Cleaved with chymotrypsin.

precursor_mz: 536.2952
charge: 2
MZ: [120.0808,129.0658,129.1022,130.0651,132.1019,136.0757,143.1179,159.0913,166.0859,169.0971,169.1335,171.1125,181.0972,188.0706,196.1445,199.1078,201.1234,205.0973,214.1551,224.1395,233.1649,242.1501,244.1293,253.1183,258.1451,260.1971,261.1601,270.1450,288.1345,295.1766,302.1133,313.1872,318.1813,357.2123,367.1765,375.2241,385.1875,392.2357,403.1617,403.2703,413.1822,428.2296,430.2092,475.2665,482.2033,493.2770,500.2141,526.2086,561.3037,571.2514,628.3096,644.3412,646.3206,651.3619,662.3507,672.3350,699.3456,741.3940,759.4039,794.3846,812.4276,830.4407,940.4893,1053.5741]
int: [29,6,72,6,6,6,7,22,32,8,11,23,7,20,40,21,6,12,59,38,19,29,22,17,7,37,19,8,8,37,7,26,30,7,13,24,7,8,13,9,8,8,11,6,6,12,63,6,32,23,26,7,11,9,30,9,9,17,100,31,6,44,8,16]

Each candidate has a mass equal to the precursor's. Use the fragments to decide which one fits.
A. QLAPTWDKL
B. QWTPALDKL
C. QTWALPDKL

Answer: A (QLAPTWDKL). Number of matched b and y ions: 10 for A, 4 for B and 4 for C.

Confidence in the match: almost certain
Matched peaks: y6 = 759.4039; int PTWD = 500.2141; a2 = 214.1551; y7 = 830.4407; b2-18 = 224.1395; b3-18 = 295.1766; y2 = 260.1971; y4 = 561.3037; b7-18 = 794.3846; y5 = 662.3507; b2 = 242.1501; b3 = 313.1872; int PTWDK = 628.3096; y3 = 375.2241; int PT-28 = 171.1125; Imm-W = 159.0913; int DK = 244.1293; int PT = 199.1078; y6-18 = 741.3940; int TWD = 403.1617; int PTW-18 = 367.1765; b5-18 = 493.2770; int WDK = 430.2092; int TW = 288.1345; int AP = 169.0971; b8 = 940.4893; int APT = 270.1450; int PTW = 385.1875; y3-18 = 357.2123; y5-18 = 644.3412; int PT-18 = 181.0972; int WD = 302.1133; y7-18 = 812.4276; y1 = 132.1019